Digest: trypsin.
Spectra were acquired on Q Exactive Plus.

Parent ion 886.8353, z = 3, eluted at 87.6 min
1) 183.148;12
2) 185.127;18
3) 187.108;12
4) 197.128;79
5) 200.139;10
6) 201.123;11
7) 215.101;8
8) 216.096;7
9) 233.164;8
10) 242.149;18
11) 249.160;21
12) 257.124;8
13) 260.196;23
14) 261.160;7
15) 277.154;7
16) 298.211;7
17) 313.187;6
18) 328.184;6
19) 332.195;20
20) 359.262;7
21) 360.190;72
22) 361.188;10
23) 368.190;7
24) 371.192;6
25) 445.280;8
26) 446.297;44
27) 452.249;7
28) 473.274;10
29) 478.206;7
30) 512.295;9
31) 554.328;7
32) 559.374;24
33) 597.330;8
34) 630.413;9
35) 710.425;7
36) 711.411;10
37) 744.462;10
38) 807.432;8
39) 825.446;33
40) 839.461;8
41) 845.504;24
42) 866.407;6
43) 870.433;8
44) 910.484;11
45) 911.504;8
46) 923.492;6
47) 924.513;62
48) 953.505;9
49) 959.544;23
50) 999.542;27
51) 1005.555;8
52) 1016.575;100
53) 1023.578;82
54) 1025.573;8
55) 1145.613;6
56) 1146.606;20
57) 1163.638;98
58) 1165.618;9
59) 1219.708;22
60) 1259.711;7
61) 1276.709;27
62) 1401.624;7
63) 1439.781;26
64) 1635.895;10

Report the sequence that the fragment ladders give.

Neutral mass 2657.484 Da (precursor m/z 886.8353, 3+).

y series, C-terminal residue first, counted from water plus a proton (19.018):
y2 260.196: +241.178 = a gap, perhaps K + L/I
y3 359.262: +99.066 = V
y4 446.297: +87.035 = S
y5 559.374: +113.077 = L/I
y6 630.413: +71.039 = A
y7 744.462: +114.049 = N
y8 845.504: +101.042 = T
y9 959.544: +114.040 = N
y10 1016.575: +57.031 = G
y11 1163.638: +147.063 = F
y12 1276.709: +113.071 = L/I
y13 1439.781: +163.072 = Y
y15 1635.895: +196.114 = a gap, perhaps P + V
Remaining mass between the last y ion and MH+: 1022.60 = unidentified residues

Take a proton (1.007) as the start and read the b series from the N-terminus:
b2 185.127: +184.120 = a gap, perhaps A + L/I
b3 298.211: +113.084 = L/I
b5 554.328: +256.117 = possibly Q + Q
b(n) 710.425: +156.097 = a gap, perhaps R, or G + V
b(n) 825.446: +115.021 = D
b(n) 924.513: +99.067 = V
b(n) 1023.578: +99.065 = V
b(n) 1219.708: +196.130 = a gap, perhaps P + V

Sequence with mass gaps: <184.120>L<256.117><156.097>DVV<196.130>YLFGNTNALSV<241.178>. Leu and Ile weigh the same, so both are written L.

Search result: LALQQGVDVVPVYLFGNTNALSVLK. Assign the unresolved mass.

Gap 184.120 -> LA (184.121)
Gap 256.117 -> QQ (256.117)
Gap 156.097 -> GV (156.090)
Gap 196.130 -> PV (196.121)
Gap 241.178 -> LK (241.179)
Whole peptide: calculated 2657.479 Da, measured 2657.484.

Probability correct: 99%
Fragment ions:
- 260.196: y2
- 359.262: y3
- 446.297: y4
- 559.374: y5
- 630.413: y6
- 744.462: y7
- 845.504: y8
- 959.544: y9
- 1016.575: y10
- 1163.638: y11
- 1276.709: y12
- 1439.781: y13
- 1635.895: y15
- 185.127: b2
- 298.211: b3
- 554.328: b5
- 710.425: b7
- 825.446: b8
- 924.513: b9
- 1023.578: b10
- 1219.708: b12
- 999.542: y10-NH3
- 1145.613: y11-H2O
- 1146.606: y11-NH3
- 1259.711: y12-NH3
- 807.432: b8-H2O
- 1005.555: b10-H2O
- 187.108: internal-SV
- 197.128: internal-VP
- 201.123: internal-LS
- 215.101: internal-VD
- 216.096: internal-NT
- 233.164: internal-LF-CO
- 242.149: internal-LQ
- 249.160: internal-YL-CO
- 257.124: internal-QQ
- 261.160: internal-LF
- 277.154: internal-YL
- 313.187: internal-ALQ
- 360.190: internal-PVY
- 371.192: internal-GVDV
- 473.274: internal-PVYL